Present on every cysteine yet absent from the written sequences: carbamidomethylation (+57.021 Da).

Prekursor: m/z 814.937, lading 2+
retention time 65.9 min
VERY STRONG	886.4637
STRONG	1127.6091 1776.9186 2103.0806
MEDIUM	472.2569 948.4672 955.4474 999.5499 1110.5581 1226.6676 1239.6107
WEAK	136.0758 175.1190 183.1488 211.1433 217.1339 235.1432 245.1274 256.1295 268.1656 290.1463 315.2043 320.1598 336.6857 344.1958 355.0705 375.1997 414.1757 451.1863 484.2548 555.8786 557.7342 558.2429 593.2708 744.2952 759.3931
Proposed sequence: SAPFVQIPLGVTEDR
Match confidence: almost certain, 99%
PTMs: none; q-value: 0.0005; From protein: Mg-protoporphyrin IX chelatase (CHLRE_05g242000v5, A8I531); Residues: 174-188; Species: Chlamydomonas reinhardtii; Neutral mass: 1627.859 Da; Stretches of unproven order: S1-P3, P8-E13
Peak annotations:
y1	175.12
y2	290.15
y8	886.46
y9	999.55
y10	1127.61
y11	1226.67
b3	256.13
b5-H2O	484.25
internal IP-CO	183.15
internal IP	211.14
internal PF-CO	217.13
internal PF	245.13
internal PLG	268.17
internal PFV	344.20
internal PFVQ	472.26

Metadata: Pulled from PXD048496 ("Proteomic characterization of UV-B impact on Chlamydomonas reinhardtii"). Organism: Chlamydomonas reinhardtii. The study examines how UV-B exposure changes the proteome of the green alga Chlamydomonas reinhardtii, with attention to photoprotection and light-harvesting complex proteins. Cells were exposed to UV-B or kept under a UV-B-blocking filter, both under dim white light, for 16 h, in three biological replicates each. Protein cleavage by trypsin. Spectra from Q Exactive HF.